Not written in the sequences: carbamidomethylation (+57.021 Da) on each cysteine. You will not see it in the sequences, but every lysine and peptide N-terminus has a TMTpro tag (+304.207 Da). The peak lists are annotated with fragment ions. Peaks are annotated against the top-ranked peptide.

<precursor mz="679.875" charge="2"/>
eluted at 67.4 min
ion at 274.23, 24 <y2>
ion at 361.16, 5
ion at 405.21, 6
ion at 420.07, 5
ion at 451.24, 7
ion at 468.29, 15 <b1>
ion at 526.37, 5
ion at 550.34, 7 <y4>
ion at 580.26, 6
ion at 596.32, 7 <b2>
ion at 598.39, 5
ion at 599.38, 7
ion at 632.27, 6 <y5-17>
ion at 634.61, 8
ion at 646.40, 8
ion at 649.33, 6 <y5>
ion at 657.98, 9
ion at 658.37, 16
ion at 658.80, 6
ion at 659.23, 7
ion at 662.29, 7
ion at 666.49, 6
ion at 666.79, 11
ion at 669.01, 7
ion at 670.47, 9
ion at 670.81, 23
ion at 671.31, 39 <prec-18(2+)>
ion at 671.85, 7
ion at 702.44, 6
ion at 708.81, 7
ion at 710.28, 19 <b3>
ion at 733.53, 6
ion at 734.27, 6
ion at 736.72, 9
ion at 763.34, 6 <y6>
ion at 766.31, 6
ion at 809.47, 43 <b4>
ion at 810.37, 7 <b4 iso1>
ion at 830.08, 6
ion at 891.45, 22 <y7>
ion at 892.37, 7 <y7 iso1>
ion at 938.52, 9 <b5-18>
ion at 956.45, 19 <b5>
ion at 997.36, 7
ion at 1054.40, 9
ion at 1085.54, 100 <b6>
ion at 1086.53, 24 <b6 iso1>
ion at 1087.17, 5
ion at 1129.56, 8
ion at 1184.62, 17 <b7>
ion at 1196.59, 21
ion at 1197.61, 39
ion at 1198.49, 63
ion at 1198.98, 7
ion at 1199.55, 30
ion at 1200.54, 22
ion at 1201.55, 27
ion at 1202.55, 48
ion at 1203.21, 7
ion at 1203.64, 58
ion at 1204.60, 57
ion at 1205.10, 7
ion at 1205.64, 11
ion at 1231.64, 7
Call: YQNVFEVR, confident
Modifications: only the fixed ones | Calculated mass: 1357.7315 Da | Protein: Semenogelin-2 (SEMG2, Q95196) | Residues: 224-231 | Taxon: Macaca mulatta | Neutral mass: 1357.735 Da

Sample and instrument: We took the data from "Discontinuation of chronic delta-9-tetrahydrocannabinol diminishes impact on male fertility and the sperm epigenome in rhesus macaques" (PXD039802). In terms of species, the sample is from Macaca mulatta. Seminal fluid proteins digested on S-Trap micro with trypsin, labelled with TMTpro 18-plex in two plexes with pooled references; 2D reversed-phase fractionation (20 fractions), 140-min LC, Orbitrap Fusion SPS-MS3. Sample details: run type: fraction series; material: seminal fluid; mixed conditions: pre-THC, moderate THC, heavy THC and post-discontinuation samples plus pooled reference. Digestion of the proteins employed trypsin. Instrument | Orbitrap Fusion. MS2 resolution: low (0.5 m/z tolerance).